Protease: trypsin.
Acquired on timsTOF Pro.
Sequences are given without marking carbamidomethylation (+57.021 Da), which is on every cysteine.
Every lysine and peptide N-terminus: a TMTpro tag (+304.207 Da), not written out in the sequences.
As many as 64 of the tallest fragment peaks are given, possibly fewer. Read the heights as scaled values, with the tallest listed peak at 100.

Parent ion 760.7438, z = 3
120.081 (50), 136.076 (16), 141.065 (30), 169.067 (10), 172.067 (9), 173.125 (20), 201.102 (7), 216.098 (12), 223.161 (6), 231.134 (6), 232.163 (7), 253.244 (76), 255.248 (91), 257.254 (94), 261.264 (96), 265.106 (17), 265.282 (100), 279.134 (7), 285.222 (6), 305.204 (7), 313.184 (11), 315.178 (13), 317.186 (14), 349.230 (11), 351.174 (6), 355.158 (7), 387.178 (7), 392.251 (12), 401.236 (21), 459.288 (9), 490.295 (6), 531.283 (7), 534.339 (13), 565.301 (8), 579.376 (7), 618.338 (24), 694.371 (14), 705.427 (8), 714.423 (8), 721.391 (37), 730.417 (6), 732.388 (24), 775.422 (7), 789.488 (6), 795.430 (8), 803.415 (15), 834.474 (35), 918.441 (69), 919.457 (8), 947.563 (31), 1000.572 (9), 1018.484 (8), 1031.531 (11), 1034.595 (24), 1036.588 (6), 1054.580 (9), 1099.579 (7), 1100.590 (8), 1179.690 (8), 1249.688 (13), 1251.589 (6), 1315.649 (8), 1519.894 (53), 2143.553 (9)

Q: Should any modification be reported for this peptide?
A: No.

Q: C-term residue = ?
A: Arginine (R).

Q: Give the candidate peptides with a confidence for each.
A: SPENADISQSLLQTFIGR
Match confidence: almost certain, 99%

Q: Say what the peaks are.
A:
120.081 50 F immonium
136.076 16 ?
141.065 30 ?
169.067 10 ?
172.067 9 ?
173.125 20 ?
201.102 7 ?
216.098 12 ?
223.161 6 ?
231.134 6 ?
232.163 7 ?
253.244 76 ?
255.248 91 ?
257.254 94 ?
261.264 96 ?
265.106 17 ?
265.282 100 ?
279.134 7 ?
285.222 6 ?
305.204 7 ?
313.184 11 ?
315.178 13 ?
317.186 14 ?
349.230 11 ?
351.174 6 ?
355.158 7 ?
387.178 7 ?
392.251 12 b1
401.236 21 ?
459.288 9 ?
490.295 6 ?
531.283 7 ?
534.339 13 ?
565.301 8 ?
579.376 7 ?
618.338 24 b3
694.371 14 ?
705.427 8 ?
714.423 8 ?
721.391 37 y6
730.417 6 ?
732.388 24 b4
775.422 7 a5
789.488 6 ?
795.430 8 ?
803.415 15 b5
834.474 35 y7
918.441 69 b6
919.457 8 ?
947.563 31 y8
1000.572 9 ?
1018.484 8 ?
1031.531 11 b7
1034.595 24 y9
1036.588 6 ?
1054.580 9 ?
1099.579 7 ?
1100.590 8 ?
1179.690 8 ?
1249.688 13 y11
1251.589 6 ?
1315.649 8 b10-H2O
1519.894 53 ?
2143.553 9 ?

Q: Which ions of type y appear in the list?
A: y6, y7, y8, y9 and y11.

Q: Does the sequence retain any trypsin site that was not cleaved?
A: None.